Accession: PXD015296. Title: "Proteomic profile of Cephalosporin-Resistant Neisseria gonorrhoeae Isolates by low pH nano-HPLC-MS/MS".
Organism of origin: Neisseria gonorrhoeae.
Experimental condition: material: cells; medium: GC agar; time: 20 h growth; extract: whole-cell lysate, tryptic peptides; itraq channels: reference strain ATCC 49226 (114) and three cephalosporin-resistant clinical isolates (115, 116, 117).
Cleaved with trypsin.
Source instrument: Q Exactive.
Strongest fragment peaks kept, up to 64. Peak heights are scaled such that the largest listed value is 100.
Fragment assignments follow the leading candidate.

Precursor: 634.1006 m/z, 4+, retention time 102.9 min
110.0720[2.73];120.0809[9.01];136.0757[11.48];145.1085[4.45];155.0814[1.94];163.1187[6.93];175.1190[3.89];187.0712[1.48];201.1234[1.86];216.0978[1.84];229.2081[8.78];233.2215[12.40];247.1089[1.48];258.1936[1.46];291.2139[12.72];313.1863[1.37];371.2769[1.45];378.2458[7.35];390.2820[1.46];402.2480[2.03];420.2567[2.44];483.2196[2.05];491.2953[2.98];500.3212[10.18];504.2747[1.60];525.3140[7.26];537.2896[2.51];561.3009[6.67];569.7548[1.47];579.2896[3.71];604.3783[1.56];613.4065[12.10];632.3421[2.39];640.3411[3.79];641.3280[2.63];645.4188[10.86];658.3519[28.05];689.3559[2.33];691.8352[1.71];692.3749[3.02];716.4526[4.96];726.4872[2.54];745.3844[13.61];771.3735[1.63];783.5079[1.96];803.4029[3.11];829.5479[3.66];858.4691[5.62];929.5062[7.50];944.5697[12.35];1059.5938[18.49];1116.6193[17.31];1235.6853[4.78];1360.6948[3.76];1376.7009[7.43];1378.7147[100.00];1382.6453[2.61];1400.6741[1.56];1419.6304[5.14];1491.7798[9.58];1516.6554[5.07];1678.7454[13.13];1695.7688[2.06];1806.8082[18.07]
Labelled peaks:
| m/z | ion |
|---|---|
| 175.1190 | y1 |
| 504.2747 | y4 |
| 561.3009 | y5 |
| 658.3519 | y6 |
| 745.3844 | y7 |
| 858.4691 | y8 |
| 929.5062 | y9 |
| 258.1936 | b1 |
| 645.4188 | b3 |
| 716.4526 | b4 |
| 829.5479 | b5 |
| 944.5697 | b6 |
| 1059.5938 | b7 |
| 1116.6193 | b8 |
| 632.3421 | b9(2+) |
| 1378.7147 | b10 |
| 1491.7798 | b11 |
| 640.3411 | y6-18 |
| 641.3280 | y6-17 |
| 1360.6948 | b10-18 |
| 155.0814 | internal PG |
| 187.0712 | internal DA |
| 201.1234 | internal LS |
| 120.0809 | F immonium |
| 145.1085 | cleaved tag |
Leading candidate: [+144.1021]-LK[+144.1021]DALDN[+0.9840]GFDILALSPGISER
Conf.: very high
PTMs: an iTRAQ 4-plex tag on the N-terminus, an iTRAQ 4-plex tag on K2 and deamidation on N7
Chemical formula: C107[13C]6H185N27[15N]2O36
Theoretical neutral mass: 2532.3679 Da
Protein: UDP-N-acetylmuramoylalanine--D-glutamate ligase (murD, Q5F6L6)
Neutral mass: 2532.373 Da
Residues whose order the peaks leave open: K2-D3, I18-E20